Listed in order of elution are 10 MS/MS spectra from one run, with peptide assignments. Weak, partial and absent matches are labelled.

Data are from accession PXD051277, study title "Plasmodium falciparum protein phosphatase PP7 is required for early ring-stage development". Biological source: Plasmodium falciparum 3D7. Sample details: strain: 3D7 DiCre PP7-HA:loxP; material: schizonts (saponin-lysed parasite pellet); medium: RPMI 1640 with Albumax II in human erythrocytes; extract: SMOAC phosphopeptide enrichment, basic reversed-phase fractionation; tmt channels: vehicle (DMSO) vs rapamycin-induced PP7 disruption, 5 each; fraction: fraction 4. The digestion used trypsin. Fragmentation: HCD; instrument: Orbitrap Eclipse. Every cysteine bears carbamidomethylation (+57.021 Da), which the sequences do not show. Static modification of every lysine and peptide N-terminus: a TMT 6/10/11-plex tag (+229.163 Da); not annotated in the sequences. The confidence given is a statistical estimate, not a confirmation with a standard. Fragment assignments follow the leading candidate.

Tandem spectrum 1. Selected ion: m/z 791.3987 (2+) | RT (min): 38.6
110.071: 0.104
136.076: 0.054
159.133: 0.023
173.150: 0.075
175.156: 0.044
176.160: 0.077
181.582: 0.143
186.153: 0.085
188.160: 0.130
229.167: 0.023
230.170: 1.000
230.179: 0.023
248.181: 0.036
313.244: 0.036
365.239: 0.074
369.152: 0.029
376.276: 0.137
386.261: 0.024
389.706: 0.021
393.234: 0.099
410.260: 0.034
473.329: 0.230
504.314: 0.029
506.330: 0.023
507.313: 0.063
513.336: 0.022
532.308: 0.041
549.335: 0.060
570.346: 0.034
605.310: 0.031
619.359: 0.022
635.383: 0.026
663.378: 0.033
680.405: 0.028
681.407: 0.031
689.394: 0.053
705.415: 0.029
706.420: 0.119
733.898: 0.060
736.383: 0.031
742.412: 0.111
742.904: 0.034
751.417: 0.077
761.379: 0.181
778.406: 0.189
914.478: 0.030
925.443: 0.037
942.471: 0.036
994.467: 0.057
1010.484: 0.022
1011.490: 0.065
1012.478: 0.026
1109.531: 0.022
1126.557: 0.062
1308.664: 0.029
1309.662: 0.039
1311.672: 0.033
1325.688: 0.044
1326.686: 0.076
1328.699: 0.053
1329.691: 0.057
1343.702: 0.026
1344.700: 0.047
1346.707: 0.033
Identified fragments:
whole tag 230.170
y(2) 473.329
b(4) 778.406
b(4)-NH3 761.379
y(1) 376.276
y(4)-H3PO4 M+1 706.420
b(1) 393.234
a(1) 365.239
b(6)-H3PO4 M+1 1011.490
b(2) 549.335
imm. Y 136.076
b(2)-NH3 532.308
b(3) 663.378
y(4)-H3PO4 705.415
a(3) 635.383
b(6)-H3PO4 1010.484
b(4)++ 389.706
Top candidate: YRNDYS[+79.9663]PK at M+1 - medium

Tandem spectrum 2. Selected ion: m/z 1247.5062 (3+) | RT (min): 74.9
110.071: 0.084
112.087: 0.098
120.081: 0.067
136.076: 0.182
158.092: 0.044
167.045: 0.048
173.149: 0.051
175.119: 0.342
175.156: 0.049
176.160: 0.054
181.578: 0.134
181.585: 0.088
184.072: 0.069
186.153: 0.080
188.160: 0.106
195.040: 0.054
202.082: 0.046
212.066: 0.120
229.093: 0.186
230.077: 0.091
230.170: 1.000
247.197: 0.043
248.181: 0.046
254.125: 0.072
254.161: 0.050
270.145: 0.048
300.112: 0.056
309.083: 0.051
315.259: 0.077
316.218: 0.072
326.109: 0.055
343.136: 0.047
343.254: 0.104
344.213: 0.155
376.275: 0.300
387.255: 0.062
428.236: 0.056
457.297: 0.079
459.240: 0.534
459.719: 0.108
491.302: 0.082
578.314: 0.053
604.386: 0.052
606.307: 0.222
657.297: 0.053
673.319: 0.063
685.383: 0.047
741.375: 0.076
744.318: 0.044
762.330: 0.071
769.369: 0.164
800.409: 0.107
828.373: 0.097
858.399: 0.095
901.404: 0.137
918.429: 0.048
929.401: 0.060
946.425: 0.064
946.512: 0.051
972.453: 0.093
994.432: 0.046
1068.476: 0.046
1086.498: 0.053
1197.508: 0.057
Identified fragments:
whole tag 230.170
b(2) 459.240
y(1) 175.119
b(3) 606.307
imm. Y 136.076
b(4) 769.369
b(1) 344.213
y(7)-NH3 901.404
y(7)++ 459.719
imm. R-NH3 112.087
b(11)++ 828.373
a(4) 741.375
a(1) 316.218
imm. F 120.081
y(5)-NH3 673.319
b(5) 929.401
y(3)-NH3 428.236
b(8)++ 657.297
a(3) 578.314
y(7) 918.429
int(NNN) 343.136
b(6)-NH3 1068.476
y(1)-NH3 158.092
Top candidate: NDFYCRNNLNDS[+79.9663]FDS[+79.9663]LNNNDNNNMNRR at M+1 - fairly high

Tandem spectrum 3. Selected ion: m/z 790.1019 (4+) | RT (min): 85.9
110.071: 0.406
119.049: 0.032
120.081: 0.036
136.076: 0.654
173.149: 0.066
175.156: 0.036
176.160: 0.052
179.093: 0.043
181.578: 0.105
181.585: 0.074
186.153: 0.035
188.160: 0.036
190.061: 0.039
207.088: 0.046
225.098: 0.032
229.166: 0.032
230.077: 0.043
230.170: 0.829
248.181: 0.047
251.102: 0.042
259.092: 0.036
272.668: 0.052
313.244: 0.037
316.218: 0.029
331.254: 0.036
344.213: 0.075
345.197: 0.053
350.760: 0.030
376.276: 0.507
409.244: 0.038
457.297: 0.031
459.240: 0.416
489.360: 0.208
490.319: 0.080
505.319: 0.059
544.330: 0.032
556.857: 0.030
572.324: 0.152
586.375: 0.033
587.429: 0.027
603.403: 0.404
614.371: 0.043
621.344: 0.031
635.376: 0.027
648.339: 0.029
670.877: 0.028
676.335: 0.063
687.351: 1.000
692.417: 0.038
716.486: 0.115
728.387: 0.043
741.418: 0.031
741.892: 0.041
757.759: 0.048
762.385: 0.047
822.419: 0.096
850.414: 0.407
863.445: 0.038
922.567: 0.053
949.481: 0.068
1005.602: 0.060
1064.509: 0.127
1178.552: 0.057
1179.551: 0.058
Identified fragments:
b(4) 687.351
whole tag 230.170
imm. Y 136.076
y(1) 376.276
b(2) 459.240
b(5) 850.414
imm. H 110.071
y(3) 603.403
y(2) 489.360
b(3) 572.324
b(7) 1064.509
y(4) 716.486
a(5) 822.419
b(1) 344.213
b(6) 949.481
b(8) M+1 1179.551
b(8) 1178.552
y(6)-H3PO4 922.567
int(DN) 230.077
y(3)-NH3 586.375
a(3) 544.330
a(1) 316.218
Top candidate: NDIDYVDNYM[+15.9949]DS[+79.9663]HQTS[+79.9663]HINLK at M+1 - very low or NDIDYVDNYM[+15.9949]DSHQT[+79.9663]S[+79.9663]HINLK at M+1 - very low or NDIDYVDNY[+79.9663]M[+15.9949]DSHQTS[+79.9663]HINLK at M+1 - very low or NDIDYVDNYM[+15.9949]DS[+79.9663]HQT[+79.9663]SHINLK at M+1 - very low
Same sequence; the site is what is uncertain.

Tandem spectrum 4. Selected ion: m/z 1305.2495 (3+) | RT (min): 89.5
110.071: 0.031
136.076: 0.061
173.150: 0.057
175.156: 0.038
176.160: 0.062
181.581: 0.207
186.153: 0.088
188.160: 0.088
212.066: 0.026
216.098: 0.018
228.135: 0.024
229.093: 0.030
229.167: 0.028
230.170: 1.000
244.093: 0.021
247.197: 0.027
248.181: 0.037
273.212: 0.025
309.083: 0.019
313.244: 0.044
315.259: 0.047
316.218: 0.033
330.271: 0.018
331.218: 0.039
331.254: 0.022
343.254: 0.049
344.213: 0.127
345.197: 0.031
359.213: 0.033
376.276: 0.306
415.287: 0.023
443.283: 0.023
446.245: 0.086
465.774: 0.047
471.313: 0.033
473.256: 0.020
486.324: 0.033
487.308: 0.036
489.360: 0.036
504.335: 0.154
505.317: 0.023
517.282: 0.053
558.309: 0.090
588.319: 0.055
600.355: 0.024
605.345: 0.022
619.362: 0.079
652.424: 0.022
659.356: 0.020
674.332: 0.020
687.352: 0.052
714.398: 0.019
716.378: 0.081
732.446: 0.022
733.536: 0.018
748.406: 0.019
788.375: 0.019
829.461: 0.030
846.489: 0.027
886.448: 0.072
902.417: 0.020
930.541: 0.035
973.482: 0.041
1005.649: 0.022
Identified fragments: none
Top candidate: no confident match

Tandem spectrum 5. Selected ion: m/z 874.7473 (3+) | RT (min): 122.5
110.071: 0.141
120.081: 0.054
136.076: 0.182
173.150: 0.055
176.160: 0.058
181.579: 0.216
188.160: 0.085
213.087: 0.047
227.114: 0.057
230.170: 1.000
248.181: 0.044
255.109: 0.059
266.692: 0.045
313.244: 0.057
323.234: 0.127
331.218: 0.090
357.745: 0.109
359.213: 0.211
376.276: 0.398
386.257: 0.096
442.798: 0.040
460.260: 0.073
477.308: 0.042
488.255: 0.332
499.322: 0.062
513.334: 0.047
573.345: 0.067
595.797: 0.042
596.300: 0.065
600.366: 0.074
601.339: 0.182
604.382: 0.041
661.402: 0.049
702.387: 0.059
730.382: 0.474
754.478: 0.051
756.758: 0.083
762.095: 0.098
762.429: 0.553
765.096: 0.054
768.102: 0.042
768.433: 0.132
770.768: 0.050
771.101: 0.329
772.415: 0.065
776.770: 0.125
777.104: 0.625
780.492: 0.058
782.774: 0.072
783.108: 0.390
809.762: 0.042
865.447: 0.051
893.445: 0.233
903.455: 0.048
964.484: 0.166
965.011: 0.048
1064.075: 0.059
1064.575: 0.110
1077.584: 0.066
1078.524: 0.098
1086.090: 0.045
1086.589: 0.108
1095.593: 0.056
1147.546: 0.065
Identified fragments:
whole tag 230.170
b(4) 730.382
y(1) 376.276
b(2) 488.255
b(5) 893.445
b(1) 359.213
imm. Y 136.076
b(3) 601.339
b(6) 964.484
y(3)++ 323.234
y(4)-H3PO4++ 357.745
b(7) 1078.524
a(1) 331.218
a(2) 460.260
a(3) 573.345
b(8)-H2O 1147.546
a(4) 702.387
a(5) 865.447
y(2)++ 266.692
Top candidate: EEIEYANSALS[+79.9663]IT[+79.9663]S[+79.9663]LRK - low or EEIEYANS[+79.9663]ALSIT[+79.9663]S[+79.9663]LRK - very low or EEIEYANS[+79.9663]ALS[+79.9663]ITS[+79.9663]LRK - very low
Same sequence; the site is what is uncertain.

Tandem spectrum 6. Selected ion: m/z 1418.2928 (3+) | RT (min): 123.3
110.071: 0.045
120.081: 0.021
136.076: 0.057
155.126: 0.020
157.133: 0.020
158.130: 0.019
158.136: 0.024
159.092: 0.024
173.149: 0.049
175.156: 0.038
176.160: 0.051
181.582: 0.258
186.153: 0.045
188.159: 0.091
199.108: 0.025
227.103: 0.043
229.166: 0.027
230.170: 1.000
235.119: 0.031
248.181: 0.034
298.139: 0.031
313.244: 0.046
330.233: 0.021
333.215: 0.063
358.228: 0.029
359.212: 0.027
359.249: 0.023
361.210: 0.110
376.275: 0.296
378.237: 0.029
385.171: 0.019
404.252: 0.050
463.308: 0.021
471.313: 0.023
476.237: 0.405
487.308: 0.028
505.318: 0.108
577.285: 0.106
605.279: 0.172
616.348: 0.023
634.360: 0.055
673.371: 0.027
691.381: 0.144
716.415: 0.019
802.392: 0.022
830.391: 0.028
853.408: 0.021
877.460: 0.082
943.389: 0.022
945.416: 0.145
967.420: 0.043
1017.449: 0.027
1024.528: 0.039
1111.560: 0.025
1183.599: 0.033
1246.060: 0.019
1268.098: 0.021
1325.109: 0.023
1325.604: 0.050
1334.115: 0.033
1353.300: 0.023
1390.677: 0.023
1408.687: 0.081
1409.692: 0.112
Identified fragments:
whole tag 230.170
b(2) 476.237
y(1) 376.275
b(3) 605.279
b(6) 945.416
y(4) 691.381
y(10) M+1 1409.692
b(1) 361.210
y(2) 505.318
a(3) 577.285
y(5) 877.460
y(10) 1408.687
a(1) 333.215
imm. Y 136.076
y(3) 634.360
int(EP) 227.103
y(6) 1024.528
int(PEA) 298.139
y(2)-H2O 487.308
b(5) 830.391
y(4)-H2O 673.371
y(7) 1111.560
int(EP-CO) 199.108
imm. W 159.092
y(1)-NH3 359.249
y(3)-H2O 616.348
y(10)-H2O 1390.677
a(5) 802.392
imm. F 120.081
b(11)-H3PO4++ 853.408
int(PEAS) 385.171
Top candidate: MDEPQDYGKS[+79.9663]NS[+79.9663]RNDEMLDPEASFWGEEK at M+1 - low or MDEPQDY[+79.9663]GKS[+79.9663]NSRNDEMLDPEASFWGEEK at M+1 - very low or MDEPQDY[+79.9663]GKSNS[+79.9663]RNDEMLDPEASFWGEEK at M+1 - very low
Same sequence; the site is what is uncertain.

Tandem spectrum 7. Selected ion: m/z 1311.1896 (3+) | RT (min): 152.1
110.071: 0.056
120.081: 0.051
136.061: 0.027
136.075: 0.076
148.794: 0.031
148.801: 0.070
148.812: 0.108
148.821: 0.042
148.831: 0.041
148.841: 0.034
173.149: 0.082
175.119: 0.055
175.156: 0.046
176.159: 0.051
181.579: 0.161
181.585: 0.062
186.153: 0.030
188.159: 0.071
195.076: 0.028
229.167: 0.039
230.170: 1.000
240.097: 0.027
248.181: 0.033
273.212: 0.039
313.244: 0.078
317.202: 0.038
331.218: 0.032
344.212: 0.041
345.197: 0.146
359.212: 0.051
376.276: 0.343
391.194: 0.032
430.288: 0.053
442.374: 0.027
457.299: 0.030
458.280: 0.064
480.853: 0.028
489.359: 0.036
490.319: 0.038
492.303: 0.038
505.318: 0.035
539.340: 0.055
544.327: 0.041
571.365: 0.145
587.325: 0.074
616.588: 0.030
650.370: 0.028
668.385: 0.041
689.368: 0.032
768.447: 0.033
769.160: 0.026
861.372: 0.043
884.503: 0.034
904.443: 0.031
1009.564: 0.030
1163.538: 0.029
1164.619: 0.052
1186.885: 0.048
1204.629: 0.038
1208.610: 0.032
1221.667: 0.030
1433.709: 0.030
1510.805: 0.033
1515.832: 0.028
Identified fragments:
whole tag 230.170
y(1) 376.276
b(1) 345.197
imm. Y 136.075
b(3) 587.325
b(2) 458.280
y(2) 539.340
a(2) 430.288
imm. F 120.081
y(3) 668.385
a(1) 317.202
b(6) 904.443
y(6) 1009.564
b(8) 1163.538
y(3)-H2O 650.370
Top candidate: DIETSEQMNS[+79.9663]LNDFS[+79.9663]RCDS[+79.9663]GS[+79.9663]VELEYK - low

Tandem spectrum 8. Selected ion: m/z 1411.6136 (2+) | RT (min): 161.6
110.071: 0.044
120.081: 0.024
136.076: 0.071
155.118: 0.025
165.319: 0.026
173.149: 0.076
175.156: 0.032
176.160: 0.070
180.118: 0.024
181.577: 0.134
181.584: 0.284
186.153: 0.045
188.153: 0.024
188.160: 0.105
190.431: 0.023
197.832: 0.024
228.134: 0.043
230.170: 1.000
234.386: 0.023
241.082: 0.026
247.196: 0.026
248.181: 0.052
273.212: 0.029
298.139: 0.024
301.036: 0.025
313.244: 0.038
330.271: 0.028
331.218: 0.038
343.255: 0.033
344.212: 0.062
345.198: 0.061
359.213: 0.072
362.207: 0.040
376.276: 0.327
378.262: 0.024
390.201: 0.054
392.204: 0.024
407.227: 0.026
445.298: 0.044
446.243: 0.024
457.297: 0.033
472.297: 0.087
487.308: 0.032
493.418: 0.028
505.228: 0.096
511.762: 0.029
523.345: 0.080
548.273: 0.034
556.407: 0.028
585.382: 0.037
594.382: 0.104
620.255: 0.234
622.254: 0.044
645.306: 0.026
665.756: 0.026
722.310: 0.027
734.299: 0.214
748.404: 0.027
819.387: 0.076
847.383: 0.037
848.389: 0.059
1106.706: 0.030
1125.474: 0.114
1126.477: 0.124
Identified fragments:
whole tag 230.170
y(1) 376.276
b(3) 620.255
b(4) 734.299
b(7) M+1 1126.477
b(7) 1125.474
y(3) 594.382
b(2) 505.228
y(2) 523.345
a(5) 819.387
imm. Y 136.076
b(5) M+1 848.389
b(1) 390.201
a(1) 362.207
b(5) 847.383
imm. F 120.081
Top candidate: CDDNIYDY[+79.9663]YITSS[+79.9663]IDAFK at M+1 - very low or CDDNIYDY[+79.9663]YITS[+79.9663]SIDAFK at M+1 - very low or CDDNIYDYY[+79.9663]ITSS[+79.9663]IDAFK at M+1 - very low or CDDNIYDYYITS[+79.9663]S[+79.9663]IDAFK at M+1 - very low
Same sequence; the site is what is uncertain.

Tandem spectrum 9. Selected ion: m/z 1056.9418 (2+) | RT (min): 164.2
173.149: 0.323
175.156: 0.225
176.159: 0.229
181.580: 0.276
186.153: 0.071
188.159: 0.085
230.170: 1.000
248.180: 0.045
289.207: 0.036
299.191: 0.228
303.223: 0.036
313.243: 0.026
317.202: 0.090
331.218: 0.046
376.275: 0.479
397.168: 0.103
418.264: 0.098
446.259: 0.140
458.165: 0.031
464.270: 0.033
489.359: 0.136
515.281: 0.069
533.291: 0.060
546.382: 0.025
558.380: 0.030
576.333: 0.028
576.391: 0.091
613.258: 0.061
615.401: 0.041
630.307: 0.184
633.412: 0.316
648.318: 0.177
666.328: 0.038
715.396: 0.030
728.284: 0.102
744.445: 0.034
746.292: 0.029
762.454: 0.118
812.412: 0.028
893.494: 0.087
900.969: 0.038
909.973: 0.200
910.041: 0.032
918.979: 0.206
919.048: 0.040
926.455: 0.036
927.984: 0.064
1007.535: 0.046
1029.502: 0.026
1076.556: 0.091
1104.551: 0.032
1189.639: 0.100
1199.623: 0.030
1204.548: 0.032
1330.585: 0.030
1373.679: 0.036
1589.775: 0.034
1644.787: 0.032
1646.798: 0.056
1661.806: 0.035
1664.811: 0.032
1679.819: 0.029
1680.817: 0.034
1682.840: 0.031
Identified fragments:
whole tag 230.170
y(1) 376.275
y(4) 633.412
b(2)-H3PO4 446.259
y(2) 489.359
y(5) 762.454
b(1) 397.168
b(4)-H3PO4 728.284
y(9)-H3PO4 1189.639
y(8)-H3PO4 1076.556
y(3) 576.391
y(6) 893.494
b(3)-H3PO4 613.258
y(7) 1007.535
y(4)-H2O 615.401
y(5)-H2O 744.445
y(3)-H2O 558.380
Top candidate: S[+79.9663]FS[+79.9663]DIS[+79.9663]NMEGSLK - medium

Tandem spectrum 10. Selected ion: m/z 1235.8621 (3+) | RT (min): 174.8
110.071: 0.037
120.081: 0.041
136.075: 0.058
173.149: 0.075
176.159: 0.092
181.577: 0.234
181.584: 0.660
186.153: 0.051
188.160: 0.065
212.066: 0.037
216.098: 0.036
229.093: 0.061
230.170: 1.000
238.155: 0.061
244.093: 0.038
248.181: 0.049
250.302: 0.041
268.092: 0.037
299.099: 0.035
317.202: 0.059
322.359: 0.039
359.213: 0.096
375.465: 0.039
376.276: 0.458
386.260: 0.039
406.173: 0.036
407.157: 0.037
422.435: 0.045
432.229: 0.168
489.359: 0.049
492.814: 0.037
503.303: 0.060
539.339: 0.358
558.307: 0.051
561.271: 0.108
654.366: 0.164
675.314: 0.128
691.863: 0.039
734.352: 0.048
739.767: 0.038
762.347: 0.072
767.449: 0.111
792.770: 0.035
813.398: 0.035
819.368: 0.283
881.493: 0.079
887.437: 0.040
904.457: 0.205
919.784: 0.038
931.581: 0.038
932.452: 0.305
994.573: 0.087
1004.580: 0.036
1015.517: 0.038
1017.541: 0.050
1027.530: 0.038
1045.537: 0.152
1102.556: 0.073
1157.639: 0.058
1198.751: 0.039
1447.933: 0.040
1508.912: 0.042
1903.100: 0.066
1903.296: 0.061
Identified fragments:
whole tag 230.170
y(1) 376.276
y(2) 539.339
b(7) 932.452
b(6) 819.368
a(7) 904.457
b(2) 432.229
y(3) 654.366
b(8) 1045.537
b(4) 675.314
y(4) 767.449
b(3) 561.271
y(6) 994.573
y(5) 881.493
b(9) 1102.556
b(5) 762.347
int(NN) 229.093
b(1) 317.202
y(7) 1157.639
imm. Y 136.075
a(8) 1017.541
a(5) 734.352
y(9)-H2O++ 691.863
int(EN) 244.093
b(8)-H2O 1027.530
int(NEY) 407.157
int(EN-CO) 216.098
Top candidate: SDENSGLLGT[+79.9663]DS[+79.9663]NS[+79.9663]TIMNNEYLNLDYK - very low or SDENSGLLGTDS[+79.9663]NS[+79.9663]T[+79.9663]IMNNEYLNLDYK - very low or SDENSGLLGT[+79.9663]DS[+79.9663]NST[+79.9663]IMNNEYLNLDYK - very low or SDENSGLLGT[+79.9663]DSNS[+79.9663]T[+79.9663]IMNNEYLNLDYK - very low
Same sequence; the site is what is uncertain.